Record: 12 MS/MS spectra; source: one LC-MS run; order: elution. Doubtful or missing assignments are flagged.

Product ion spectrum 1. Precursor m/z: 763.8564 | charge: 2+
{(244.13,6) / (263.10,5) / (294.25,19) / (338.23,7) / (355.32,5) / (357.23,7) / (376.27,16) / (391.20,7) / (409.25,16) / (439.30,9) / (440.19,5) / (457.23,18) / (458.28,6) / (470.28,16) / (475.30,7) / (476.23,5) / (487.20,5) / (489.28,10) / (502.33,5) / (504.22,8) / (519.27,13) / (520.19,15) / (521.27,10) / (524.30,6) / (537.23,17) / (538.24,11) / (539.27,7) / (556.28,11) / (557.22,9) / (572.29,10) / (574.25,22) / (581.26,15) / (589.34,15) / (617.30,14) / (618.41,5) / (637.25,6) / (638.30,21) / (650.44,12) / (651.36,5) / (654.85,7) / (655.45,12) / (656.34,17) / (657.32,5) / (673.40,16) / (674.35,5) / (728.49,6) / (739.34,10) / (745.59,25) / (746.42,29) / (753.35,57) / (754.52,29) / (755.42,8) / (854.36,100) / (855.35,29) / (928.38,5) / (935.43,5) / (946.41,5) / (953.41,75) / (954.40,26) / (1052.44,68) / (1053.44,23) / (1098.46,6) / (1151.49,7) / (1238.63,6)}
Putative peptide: NSSSVVVTN[+0.9840]GGGEYR
P(correct): 99%
Also possible: none
Matched intensity: 64%; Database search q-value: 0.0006
Labelled peaks:
| m/z | ion |
|---|---|
| 854.36 | y(8)+ |
| 953.41 | y(9)+ |
| 1052.44 | y(10)+ |
| 753.35 | y(7)+ |
| 746.42 | a(8)+ |
| 855.35 | y(8)+ isotope |
| 754.52 | y(7)+ isotope |
| 954.40 | y(9)+ isotope |
| 1053.44 | y(10)+ isotope |
| 574.25 | b(6)+ |
| 638.30 | y(6)+ |
| 457.23 | b(5)-H2O+ |
| 656.34 | b(7)-NH3+ |
| 673.40 | b(7)+ |
| 376.27 | b(4)+ |
| 581.26 | y(5)+ |
| 556.28 | b(6)-H2O+ |
| 1151.49 | y(11)+ |
| 338.23 | y(2)+ |
| 475.30 | b(5)+ |
| 524.30 | y(4)+ |
| 1238.63 | y(12)+ |
| 674.35 | b(7)+ isotope |
| 946.41 | b(10)+ |
| 657.32 | b(7)-NH3+ isotope |
| 928.38 | b(10)-H2O+ |
| 935.43 | y(9)-H2O+ |

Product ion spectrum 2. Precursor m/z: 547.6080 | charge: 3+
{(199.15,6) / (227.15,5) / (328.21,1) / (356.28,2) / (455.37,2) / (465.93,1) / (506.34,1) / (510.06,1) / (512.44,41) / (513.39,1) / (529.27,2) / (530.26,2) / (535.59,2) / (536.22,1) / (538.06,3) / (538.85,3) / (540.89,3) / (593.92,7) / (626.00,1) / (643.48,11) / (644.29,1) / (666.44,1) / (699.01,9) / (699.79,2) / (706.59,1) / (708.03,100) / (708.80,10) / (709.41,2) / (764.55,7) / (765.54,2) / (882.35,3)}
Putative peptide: IIEVN[+0.9840]GANIESESHK
P(correct): 85%
Also possible: other 15%
Matched intensity: 62%; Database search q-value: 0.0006
Labelled peaks:
| m/z | ion |
|---|---|
| 708.03 | y(13)++ |
| 643.48 | y(12)++ |
| 699.01 | y(13)-H2O++ |
| 593.92 | y(11)++ |
| 764.55 | y(14)++ |
| 199.15 | a(2)+ |
| 227.15 | b(2)+ |

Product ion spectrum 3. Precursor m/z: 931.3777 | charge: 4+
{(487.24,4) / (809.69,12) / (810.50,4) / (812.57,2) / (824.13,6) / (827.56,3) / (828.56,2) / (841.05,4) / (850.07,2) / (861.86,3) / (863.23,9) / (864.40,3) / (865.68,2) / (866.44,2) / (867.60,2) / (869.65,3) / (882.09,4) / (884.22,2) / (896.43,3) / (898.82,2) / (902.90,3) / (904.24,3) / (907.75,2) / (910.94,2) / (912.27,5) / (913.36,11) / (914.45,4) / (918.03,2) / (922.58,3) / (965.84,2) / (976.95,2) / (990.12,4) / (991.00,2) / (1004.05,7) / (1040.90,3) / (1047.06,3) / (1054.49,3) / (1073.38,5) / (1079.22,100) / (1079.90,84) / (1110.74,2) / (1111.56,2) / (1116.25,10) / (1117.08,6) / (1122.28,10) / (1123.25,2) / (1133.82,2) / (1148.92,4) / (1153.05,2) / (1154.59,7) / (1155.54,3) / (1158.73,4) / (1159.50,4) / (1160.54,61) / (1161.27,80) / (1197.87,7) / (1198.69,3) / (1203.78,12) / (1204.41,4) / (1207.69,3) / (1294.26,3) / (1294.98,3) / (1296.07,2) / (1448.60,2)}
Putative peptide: IEDEPEDDEAVEEDKPEEVGDEDEDDKESEEK with an M+1 precursor
P(correct): 90%
Also possible: none
Matched intensity: 38%; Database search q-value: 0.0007
Labelled peaks:
| m/z | ion |
|---|---|
| 1079.22 | y(28)+++ |
| 1160.54 | y(30)+++ |
| 1203.78 | y(31)+++ |
| 1122.28 | y(29)+++ |
| 1116.25 | y(29)-H2O+++ |
| 863.23 | b(15)-H2O++ |
| 990.12 | y(17)++ |
| 487.24 | b(4)+ |

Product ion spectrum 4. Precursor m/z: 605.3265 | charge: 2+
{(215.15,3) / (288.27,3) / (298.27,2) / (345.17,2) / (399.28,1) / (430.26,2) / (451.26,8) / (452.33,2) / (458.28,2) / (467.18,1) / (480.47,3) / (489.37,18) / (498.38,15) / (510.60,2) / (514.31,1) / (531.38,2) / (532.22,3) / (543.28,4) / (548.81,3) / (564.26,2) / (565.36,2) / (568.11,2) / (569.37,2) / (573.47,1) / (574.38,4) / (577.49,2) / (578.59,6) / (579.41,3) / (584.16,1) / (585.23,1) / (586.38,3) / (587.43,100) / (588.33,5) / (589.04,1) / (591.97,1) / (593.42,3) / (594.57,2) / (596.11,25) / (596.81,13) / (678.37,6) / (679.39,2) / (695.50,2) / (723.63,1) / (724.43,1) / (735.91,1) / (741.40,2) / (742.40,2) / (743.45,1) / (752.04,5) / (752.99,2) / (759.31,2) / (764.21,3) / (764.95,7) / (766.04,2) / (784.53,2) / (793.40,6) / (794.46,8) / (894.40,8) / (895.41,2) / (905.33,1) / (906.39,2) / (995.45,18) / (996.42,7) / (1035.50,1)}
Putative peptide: no reliable match

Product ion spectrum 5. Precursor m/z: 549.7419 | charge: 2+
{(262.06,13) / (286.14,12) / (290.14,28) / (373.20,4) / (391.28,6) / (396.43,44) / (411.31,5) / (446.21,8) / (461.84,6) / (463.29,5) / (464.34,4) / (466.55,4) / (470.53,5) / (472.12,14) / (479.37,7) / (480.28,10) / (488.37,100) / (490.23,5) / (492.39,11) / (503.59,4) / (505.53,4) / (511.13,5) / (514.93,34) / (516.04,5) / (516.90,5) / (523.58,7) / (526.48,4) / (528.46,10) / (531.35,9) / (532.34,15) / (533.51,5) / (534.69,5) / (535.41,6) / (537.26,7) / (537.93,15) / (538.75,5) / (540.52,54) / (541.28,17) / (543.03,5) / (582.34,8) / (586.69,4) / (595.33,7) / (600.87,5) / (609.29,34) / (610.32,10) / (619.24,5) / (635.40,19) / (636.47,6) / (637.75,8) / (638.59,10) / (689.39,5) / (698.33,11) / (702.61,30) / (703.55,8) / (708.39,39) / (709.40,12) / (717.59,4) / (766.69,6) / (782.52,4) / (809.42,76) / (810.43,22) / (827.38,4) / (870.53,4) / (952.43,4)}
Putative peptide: no peptide assigned

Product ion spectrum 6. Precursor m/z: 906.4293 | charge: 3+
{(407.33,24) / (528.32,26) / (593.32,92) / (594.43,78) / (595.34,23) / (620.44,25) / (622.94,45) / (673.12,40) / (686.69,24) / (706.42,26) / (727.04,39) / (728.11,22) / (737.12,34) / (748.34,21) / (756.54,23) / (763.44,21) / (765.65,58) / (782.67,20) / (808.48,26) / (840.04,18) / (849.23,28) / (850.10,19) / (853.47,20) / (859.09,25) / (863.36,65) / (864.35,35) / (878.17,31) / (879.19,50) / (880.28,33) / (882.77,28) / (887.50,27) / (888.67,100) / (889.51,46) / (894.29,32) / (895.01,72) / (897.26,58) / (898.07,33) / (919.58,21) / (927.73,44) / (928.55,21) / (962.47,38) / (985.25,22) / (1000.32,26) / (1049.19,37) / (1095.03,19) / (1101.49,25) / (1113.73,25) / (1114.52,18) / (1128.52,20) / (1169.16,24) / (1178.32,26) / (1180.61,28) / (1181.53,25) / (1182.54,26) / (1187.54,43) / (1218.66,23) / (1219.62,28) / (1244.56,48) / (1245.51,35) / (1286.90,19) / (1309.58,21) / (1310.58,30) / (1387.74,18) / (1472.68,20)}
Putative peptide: RTVGNPFDLTNEQGPQVDQEQTDK with an M+1 precursor
P(correct): 80%
Also possible: RTVGNPFDLTN[+0.9840]EQGPQVDQEQTDK 5%; other 15%
The 1 Da shift has two readings: isotope or deamidation.
Labelled peaks for the leading candidate:
| m/z | ion |
|---|---|
| 863.36 | y(7)+ |
| 765.65 | b(14)++ |
| 1244.56 | y(11)+ |
| 622.94 | y(11)++ |
| 927.73 | b(17)++ |
| 1187.54 | y(10)+ |
| 673.12 | b(12)++ |
| 962.47 | y(8)+ |
| 1049.19 | b(19)++ |
| 864.35 | y(7)+ isotope |
| 1245.51 | y(11)+ isotope |
| 737.12 | b(13)++ |
| 878.17 | b(16)++ |
| 1180.61 | y(21)++ |
| 887.50 | b(8)+ |
| 808.48 | y(14)++ |
| 1000.32 | b(9)+ |
| 528.32 | b(5)+ |
| 620.44 | y(5)+ |
| 1113.73 | b(20)++ |
| 859.09 | y(15)++ |
| 1101.49 | b(10)+ |
| 686.69 | y(12)++ |
| 756.54 | b(14)-H2O++ |
| 985.25 | b(18)++ |
| 748.34 | y(6)+ |
| 1472.68 | b(13)+ |
| 1095.03 | y(19)++ |

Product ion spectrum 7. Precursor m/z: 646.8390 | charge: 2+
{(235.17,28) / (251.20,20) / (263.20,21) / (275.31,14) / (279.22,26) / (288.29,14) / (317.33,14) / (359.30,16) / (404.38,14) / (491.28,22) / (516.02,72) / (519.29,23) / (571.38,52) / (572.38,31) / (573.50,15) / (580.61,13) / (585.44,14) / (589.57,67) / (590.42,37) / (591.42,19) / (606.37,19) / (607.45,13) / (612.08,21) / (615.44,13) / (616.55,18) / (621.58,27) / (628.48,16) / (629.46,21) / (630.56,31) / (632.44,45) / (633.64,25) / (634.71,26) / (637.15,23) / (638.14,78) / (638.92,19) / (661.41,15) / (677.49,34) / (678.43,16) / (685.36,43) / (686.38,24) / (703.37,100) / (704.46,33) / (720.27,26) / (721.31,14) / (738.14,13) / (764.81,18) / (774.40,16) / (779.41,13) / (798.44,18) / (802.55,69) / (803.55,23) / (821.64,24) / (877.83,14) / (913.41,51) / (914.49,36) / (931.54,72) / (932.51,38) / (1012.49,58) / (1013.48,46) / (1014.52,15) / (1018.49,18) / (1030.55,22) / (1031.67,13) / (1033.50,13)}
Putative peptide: N[+0.9840]FVEVALDEKK
P(correct): 95%
Also possible: none
Matched intensity: 46%; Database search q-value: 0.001
Labelled peaks:
| m/z | ion |
|---|---|
| 703.37 | y(6)+ |
| 638.14 | prec-H2O++ |
| 516.02 | y(9)++ |
| 931.54 | y(8)+ |
| 802.55 | y(7)+ |
| 589.57 | y(10)++ |
| 632.44 | y(5)+ |
| 932.51 | y(8)+ isotope |
| 704.46 | y(6)+ isotope |
| 235.17 | a(2)+ |
| 633.64 | y(5)+ isotope |
| 519.29 | y(4)+ |
| 803.55 | y(7)+ isotope |
| 491.28 | b(4)+ |
| 1030.55 | y(9)+ |
| 263.20 | b(2)+ |
| 1018.49 | b(9)+ |
| 774.40 | b(7)+ |
| 661.41 | b(6)+ |
| 404.38 | y(3)+ |
| 275.31 | y(2)+ |
| 1031.67 | y(9)+ isotope |
| 615.44 | y(5)-NH3+ |

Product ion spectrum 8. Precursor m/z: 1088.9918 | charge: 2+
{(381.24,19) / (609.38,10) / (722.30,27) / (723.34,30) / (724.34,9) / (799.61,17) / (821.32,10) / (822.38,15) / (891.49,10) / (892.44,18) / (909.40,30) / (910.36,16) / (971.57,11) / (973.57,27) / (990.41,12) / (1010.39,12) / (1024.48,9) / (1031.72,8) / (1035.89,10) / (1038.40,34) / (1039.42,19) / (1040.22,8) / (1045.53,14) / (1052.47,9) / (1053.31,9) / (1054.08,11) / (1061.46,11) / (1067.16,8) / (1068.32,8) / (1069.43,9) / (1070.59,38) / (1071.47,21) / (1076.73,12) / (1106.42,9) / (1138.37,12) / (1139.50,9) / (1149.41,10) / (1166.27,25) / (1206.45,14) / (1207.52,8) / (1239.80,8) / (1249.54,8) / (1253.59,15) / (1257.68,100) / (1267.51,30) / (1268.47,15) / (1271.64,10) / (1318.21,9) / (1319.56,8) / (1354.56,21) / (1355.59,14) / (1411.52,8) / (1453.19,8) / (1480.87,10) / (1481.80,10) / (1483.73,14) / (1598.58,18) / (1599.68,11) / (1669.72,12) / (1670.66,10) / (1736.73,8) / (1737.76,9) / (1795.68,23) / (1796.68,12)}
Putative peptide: TEYLADESTQEWNDISFK with an M+1 precursor
P(correct): 98%
Also possible: none
Matched intensity: 42%; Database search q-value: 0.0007
Labelled peaks:
| m/z | ion |
|---|---|
| 1038.40 | y(8)+ |
| 1267.51 | y(10)+ |
| 723.34 | y(6)+ |
| 909.40 | y(7)+ or b(8)+ |
| 973.57 | y(16)++ |
| 1795.68 | b(15)+ |
| 1354.56 | y(11)+ |
| 381.24 | y(3)+ |
| 1039.42 | y(8)+ isotope |
| 1598.58 | y(13)+ |
| 822.38 | b(7)+ |
| 1268.47 | y(10)+ isotope |
| 1355.59 | y(11)+ isotope |
| 1483.73 | y(12)+ |
| 1669.72 | y(14)+ |
| 1796.68 | b(15)+ isotope |
| 1138.37 | b(10)+ |
| 1010.39 | b(9)+ |
| 1599.68 | y(13)+ isotope |
| 1670.66 | y(14)+ isotope |
| 609.38 | y(5)+ |
| 1139.50 | b(10)+ isotope |
| 724.34 | y(6)+ isotope |
| 1249.54 | y(10)-H2O+ or b(11)-H2O+ |

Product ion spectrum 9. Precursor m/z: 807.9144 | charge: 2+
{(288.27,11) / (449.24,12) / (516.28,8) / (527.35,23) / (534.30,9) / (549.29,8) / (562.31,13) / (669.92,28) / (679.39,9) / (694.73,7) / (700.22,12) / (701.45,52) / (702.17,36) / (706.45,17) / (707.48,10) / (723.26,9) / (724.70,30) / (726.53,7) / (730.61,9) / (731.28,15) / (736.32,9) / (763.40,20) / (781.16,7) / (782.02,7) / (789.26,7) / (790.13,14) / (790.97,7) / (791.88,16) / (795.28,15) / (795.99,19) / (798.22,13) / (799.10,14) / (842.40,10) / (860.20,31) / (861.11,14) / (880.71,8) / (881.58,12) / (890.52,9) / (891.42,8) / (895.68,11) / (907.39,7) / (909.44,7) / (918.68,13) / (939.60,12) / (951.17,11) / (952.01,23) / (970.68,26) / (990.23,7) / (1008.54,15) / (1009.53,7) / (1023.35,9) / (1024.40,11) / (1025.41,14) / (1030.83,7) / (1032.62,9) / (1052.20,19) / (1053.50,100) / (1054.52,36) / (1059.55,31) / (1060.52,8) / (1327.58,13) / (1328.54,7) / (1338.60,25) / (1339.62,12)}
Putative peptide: YIN[+0.9840]GLPNYYLDIR
P(correct): 95%
Also possible: none
Matched intensity: 34%; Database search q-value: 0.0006
Labelled peaks:
| m/z | ion |
|---|---|
| 1053.50 | y(8)+ |
| 1054.52 | y(8)+ isotope |
| 669.92 | y(11)++ |
| 1338.60 | y(11)+ |
| 527.35 | y(8)++ |
| 799.10 | prec-H2O++ |
| 562.31 | b(5)+ |
| 1327.58 | b(11)+ |
| 1339.62 | y(11)+ isotope |
| 449.24 | b(4)+ |
| 288.27 | y(2)+ |
| 842.40 | y(6)+ |
| 534.30 | a(5)+ |
| 679.39 | y(5)+ |
| 516.28 | y(4)+ |
| 726.53 | y(12)++ |
| 1328.54 | b(11)+ isotope |

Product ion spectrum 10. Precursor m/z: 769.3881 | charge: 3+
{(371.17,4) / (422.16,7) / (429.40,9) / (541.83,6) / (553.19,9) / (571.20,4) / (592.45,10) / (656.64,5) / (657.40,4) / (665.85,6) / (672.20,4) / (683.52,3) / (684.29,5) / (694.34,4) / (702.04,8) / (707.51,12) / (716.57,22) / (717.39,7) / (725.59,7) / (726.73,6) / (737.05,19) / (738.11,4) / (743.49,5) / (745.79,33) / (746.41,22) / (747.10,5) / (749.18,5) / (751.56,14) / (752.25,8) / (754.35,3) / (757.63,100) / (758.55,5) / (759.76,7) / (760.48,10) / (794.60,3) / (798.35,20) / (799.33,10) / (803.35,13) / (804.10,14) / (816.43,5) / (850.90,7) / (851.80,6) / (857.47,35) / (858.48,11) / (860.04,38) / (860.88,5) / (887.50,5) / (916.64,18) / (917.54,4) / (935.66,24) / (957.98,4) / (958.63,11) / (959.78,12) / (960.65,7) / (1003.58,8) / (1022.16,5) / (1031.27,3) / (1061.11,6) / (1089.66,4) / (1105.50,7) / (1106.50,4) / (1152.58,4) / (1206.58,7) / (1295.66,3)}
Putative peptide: no reliable match

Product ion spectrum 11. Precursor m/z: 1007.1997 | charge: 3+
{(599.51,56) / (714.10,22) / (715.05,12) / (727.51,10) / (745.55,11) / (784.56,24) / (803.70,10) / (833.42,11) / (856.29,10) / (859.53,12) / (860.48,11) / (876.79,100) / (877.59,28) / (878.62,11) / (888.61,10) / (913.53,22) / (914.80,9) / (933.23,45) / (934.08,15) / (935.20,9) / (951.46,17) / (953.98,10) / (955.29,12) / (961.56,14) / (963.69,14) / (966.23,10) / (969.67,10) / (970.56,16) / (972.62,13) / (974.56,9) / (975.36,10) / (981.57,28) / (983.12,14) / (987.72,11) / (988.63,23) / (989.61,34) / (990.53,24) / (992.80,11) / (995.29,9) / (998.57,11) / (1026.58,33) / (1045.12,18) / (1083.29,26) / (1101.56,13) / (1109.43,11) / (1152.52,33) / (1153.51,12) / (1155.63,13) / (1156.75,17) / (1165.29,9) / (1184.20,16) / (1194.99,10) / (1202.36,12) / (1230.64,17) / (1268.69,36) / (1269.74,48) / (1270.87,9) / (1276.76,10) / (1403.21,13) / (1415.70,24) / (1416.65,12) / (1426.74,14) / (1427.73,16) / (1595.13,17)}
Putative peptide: unidentified

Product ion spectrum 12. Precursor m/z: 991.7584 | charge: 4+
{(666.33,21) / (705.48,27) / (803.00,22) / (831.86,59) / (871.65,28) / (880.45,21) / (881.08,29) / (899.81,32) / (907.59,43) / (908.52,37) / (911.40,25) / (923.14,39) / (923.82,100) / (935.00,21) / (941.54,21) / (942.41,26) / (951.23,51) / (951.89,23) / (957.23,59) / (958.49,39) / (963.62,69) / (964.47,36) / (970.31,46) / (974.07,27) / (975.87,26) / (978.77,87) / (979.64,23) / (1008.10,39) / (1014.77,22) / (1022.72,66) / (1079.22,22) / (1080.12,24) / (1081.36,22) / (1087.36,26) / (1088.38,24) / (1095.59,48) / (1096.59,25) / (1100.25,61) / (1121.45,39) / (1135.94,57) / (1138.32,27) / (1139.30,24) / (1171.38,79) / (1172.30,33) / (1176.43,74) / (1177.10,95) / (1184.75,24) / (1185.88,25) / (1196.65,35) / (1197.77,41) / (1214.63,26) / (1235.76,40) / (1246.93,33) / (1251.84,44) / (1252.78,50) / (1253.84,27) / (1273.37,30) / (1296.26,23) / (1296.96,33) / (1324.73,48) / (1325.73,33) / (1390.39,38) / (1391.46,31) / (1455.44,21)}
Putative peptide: LPLINDGYAVQSTSYALLAHINHFGATTSSDSTSGLIK with an M+1 precursor
P(correct): 80%
Also possible: LPLIN[+0.9840]DGYAVQSTSYALLAHINHFGATTSSDSTSGLIK 5%; other 15%
Labelled peaks for the leading candidate:
| m/z | ion |
|---|---|
| 1171.38 | y(23)++ |
| 1176.43 | y(34)+++ |
| 1022.72 | y(20)++ |
| 1100.25 | y(32)+++ |
| 1135.94 | y(22)++ |
| 1252.78 | y(24)++ |
| 1095.59 | y(11)+ |
| 1324.73 | y(14)+ |
| 1251.84 | y(36)+++ |
| 907.59 | y(9)+ |
| 1121.45 | b(21)++ |
| 1390.39 | y(27)++ |
| 1196.65 | y(12)+ |
| 1246.93 | b(23)++ |
| 1325.73 | y(14)+ isotope |
| 899.81 | b(25)+++ |
| 705.48 | y(7)+ |
| 1096.59 | y(11)+ isotope |
| 1184.75 | b(11)+ |
| 1296.26 | y(25)++ |
| 1079.22 | y(21)++ |
| 666.33 | b(6)+ |

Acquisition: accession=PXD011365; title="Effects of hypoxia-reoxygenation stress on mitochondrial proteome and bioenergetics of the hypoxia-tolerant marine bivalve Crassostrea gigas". The analysed material came from Magallana gigas. The sample: material: gill mitochondria; extract: phosphoprotein-enriched mitochondrial proteins. Cleaved with trypsin. Fragmentation method: CID. MS2 resolution: low (0.5 m/z tolerance).